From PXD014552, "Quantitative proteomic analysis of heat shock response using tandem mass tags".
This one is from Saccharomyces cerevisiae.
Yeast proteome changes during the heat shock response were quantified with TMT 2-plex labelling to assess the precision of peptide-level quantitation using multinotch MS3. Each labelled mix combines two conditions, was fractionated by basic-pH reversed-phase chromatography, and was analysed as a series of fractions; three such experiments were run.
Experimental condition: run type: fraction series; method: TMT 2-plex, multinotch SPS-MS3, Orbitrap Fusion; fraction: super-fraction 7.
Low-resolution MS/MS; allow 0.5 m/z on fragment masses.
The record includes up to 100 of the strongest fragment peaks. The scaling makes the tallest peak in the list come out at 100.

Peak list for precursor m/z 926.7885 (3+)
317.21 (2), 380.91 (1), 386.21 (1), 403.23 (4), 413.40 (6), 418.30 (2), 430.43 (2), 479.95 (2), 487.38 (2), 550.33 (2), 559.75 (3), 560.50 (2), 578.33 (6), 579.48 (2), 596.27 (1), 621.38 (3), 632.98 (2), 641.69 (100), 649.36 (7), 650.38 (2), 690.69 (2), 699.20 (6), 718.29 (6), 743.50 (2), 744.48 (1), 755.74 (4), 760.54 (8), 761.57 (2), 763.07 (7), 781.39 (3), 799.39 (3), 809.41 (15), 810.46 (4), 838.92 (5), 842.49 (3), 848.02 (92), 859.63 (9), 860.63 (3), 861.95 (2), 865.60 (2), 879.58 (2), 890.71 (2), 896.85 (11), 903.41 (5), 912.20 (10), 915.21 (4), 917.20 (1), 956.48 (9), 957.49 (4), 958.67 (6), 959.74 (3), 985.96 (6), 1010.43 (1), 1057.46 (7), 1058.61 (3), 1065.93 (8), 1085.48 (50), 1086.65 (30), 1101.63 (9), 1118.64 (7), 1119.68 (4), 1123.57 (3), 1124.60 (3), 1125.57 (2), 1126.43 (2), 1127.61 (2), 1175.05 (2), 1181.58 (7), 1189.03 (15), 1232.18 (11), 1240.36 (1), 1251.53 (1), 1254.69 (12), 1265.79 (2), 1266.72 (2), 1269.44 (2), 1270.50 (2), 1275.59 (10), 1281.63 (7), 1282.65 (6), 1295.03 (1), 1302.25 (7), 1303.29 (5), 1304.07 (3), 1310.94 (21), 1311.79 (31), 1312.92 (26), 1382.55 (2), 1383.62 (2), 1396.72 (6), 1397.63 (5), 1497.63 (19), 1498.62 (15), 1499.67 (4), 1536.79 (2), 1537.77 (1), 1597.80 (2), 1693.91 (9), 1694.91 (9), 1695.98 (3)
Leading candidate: (+229.16)-STC(+57.02)AC(+57.02)FEPSLDYC(+57.02)VVK(+229.16)MPR
Posterior probability: 99%
Theoretical neutral mass: 2777.3415 Da
Precursor mass error: +0.8 ppm
Explained intensity: 51%
Cleavages seen: 15 of 18
Neutral mass: 2777.344 Da
Fragment matches: y3 +MPR at 403.23, y4 +K(+229.16) at 760.54, y5 +V at 859.63, y6 +V at 958.67, y6(2+) at 479.95, y7 +C(+57.02) at 1118.64, y8 +Y at 1281.63, y8(2+) at 641.69, y9 +D at 1396.72, y12 +PSL at 1693.91, y13(2+) +E at 912.20, b1 +(+229.16)-S at 317.21, b2 +T at 418.30, b3 +C(+57.02) at 578.33, b4 +A at 649.36, b5 +C(+57.02) at 809.41, b6 +F at 956.48, b7 +E at 1085.48, b9 +PS at 1269.44, b11 +LD at 1497.63, b16(2+) at 1189.03, y4-17 at 743.50, a3 at 550.33, a4 at 621.38, a5 at 781.39, b3 isotope at 579.48, b4 isotope at 650.38, y4 isotope at 761.57, b5 isotope at 810.46, y5 isotope at 860.63, b6 isotope at 957.49, y6 isotope at 959.74, b7 isotope at 1086.65, y7 isotope at 1119.68, b9 isotope at 1270.50, y8 isotope at 1282.65, y9 isotope at 1397.63, b11 isotope at 1498.62, y12 isotope at 1694.91